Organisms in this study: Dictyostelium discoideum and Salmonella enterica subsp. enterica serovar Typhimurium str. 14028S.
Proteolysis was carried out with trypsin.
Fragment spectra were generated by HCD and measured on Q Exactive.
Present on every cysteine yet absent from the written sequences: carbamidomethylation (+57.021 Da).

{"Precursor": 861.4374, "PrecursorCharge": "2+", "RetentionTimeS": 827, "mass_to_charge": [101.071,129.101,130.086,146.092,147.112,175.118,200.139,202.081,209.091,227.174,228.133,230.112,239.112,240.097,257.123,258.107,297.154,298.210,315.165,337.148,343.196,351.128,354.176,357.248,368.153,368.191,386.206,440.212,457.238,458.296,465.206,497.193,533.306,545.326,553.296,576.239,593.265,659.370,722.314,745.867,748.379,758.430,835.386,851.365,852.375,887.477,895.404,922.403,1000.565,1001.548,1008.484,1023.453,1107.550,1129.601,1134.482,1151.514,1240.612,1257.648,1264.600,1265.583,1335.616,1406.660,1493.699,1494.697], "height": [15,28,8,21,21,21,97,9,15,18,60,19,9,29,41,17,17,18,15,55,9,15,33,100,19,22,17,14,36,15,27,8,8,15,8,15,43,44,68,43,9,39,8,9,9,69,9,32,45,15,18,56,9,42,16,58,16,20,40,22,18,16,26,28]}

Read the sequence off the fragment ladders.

The neutral mass of the precursor (m/z 861.4374, 2+) is 1720.860 Da.

Series: y; read from: C-terminus; start: water plus a proton (19.018):
y1 147.112: +128.094 = K
y3 357.248: +210.136 = a gap (could be L/I + P, in either order)
y4 458.296: +101.048 = T
y5 545.326: +87.030 = S
y6 659.370: +114.044 = N
y7 758.430: +99.060 = V
y8 887.477: +129.047 = E
y9 1000.565: +113.088 = L/I
y10 1129.601: +129.036 = E
y11 1257.648: +128.047 = Q
What is left from the last y ion to MH+: 464.22 = a gap, left open

b series, reading in from the N-terminus, initial value a proton (1.007):
b2 209.091: +208.084 = a gap (could be A + H, in either order)
b3 337.148: +128.057 = Q
b4 465.206: +128.058 = Q
b5 593.265: +128.059 = Q
b6 722.314: +129.049 = E
b7 835.386: +113.072 = L/I

That gives [208.084 Da]QQQELEVNST[210.136 Da]K; these steps do not settle the rest. L = Leu or Ile.

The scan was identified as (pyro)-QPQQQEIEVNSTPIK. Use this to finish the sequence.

(pyro)-QP accounts for the 208.084 gap (calc. 208.085).
PI accounts for the 210.136 gap (calc. 210.137).
Peptide mass: 1720.863 Da (calculated).

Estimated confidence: 99%
Identified fragments:
101.071 → Q immonium
129.101 → y1-H2O
130.086 → y1-NH3
147.112 → y1
202.081 → int(NS)
209.091 → b2
230.112 → int(QE-CO)
240.097 → int(QE-H2O)
257.123 → int(QQ)
258.107 → int(QE)
337.148 → b3
354.176 → int(PQQ)
357.248 → y3
458.296 → y4
465.206 → b4
545.326 → y5
576.239 → b5-NH3
593.265 → b5
659.370 → y6
722.314 → b6
748.379 → y13-H2O^2
758.430 → y7
835.386 → b7
887.477 → y8
1000.565 → y9
1129.601 → y10
1257.648 → y11